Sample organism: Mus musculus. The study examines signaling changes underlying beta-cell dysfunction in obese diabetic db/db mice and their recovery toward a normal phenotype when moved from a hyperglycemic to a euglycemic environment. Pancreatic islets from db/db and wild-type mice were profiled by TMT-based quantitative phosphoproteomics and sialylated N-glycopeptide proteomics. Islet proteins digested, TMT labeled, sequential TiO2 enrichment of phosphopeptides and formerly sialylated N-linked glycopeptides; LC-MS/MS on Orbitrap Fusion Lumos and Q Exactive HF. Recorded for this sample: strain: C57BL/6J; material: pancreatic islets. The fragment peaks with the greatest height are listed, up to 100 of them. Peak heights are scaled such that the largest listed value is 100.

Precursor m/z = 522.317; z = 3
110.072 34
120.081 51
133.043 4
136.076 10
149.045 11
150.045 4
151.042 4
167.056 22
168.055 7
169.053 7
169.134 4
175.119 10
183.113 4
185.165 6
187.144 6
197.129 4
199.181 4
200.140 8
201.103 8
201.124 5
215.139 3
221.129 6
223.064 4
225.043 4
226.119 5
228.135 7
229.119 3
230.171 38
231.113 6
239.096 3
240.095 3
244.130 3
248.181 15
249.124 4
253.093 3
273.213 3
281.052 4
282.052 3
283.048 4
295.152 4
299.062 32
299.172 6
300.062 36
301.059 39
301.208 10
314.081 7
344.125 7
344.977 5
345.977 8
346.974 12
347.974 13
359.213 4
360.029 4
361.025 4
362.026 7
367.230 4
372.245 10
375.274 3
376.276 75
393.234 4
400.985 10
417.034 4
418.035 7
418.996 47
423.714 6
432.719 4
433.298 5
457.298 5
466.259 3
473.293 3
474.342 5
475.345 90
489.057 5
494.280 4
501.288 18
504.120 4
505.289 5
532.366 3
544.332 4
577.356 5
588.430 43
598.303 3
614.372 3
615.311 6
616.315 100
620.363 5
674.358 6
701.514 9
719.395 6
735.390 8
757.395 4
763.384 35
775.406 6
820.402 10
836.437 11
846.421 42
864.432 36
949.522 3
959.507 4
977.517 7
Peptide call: [+229.1629]-AAEN[+0.9840]FTLLVK[+229.1629]
Confidence: 0.99
Not ruled out: -
Chemical formula: C67[13C]8H123N13[15N]2O20; Monoisotopic mass: 1563.9278 Da; Explained intensity: 52%; Protein match: P2X purinoceptor 4 (P2rx4, Q9JJX6); Species: Mus musculus; Precursor neutral mass: 1563.929 Da; Residues whose order the peaks leave open: none
Identified fragments:
120.081	imm(F)
187.144	int(TL-CO)
197.129	int(TL-H2O)
215.139	int(TL)
221.129	int(FT-CO)
230.171	cleaved tag
231.113	int(FT-H2O)
249.124	int(FT)
273.213	a1
301.208	b1
372.245	b2
376.276	y1
473.293	a3
475.345	y2
501.288	b3
588.430	y3
598.303	b4-H2O
616.315	b4
701.514	y4
735.390	a5
763.384	b5
836.437	a6
846.421	b6-H2O
864.432	b6
949.522	a7
959.507	b7-H2O
977.517	b7